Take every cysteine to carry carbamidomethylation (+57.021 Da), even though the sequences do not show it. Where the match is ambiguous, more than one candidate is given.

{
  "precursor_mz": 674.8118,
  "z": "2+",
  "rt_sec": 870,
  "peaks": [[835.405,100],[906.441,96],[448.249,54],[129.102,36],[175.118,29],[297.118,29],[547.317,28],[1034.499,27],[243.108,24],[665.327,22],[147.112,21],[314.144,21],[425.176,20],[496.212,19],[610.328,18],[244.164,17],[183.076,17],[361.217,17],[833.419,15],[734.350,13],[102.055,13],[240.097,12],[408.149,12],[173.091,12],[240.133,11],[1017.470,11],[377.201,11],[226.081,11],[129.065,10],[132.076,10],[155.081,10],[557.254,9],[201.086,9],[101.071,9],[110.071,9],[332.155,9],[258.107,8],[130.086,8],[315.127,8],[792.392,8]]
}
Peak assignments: y1 +R 175.12 | y3 +SV 361.22 | y4 +S 448.25 | y5 +V 547.32 | y7 +CQ 835.41 | y8 +A 906.44 | y9 +Q 1034.50 | b2 +EA 201.09 | b3 +N 315.13 | y9-NH3 1017.47 | b2-H2O 183.08 | b3-H2O 297.12 | b4-H2O 425.18 | b5-H2O 496.21 | a1 102.06 | a2 173.09 | int(NQ) 243.11 | int(ANQ) 314.14 | Q immonium 101.07
Best candidate: EANQACQVSSVR (90%)
Modifications: only the fixed ones; Theoretical neutral mass: 1347.6201 Da; Mass error: -8.2 ppm; Share of listed intensity explained: 66%; Bonds covered: 8 of 11; From protein: Programmed cell death 6-interacting protein-like (LOC116298363, A0A6P8IB78); Residues: 223-234; Observed mass: 1347.609 Da

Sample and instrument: The origin of the sample is Actinia fragacea. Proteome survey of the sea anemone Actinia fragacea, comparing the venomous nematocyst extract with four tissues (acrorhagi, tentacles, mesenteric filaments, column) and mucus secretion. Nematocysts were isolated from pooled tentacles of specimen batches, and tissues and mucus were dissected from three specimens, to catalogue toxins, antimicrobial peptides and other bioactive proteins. Sample conditions: extract: SDT buffer protein extract, trypsin digest. The digestion used trypsin. Precursors were fragmented using HCD; instrument: Q Exactive HF.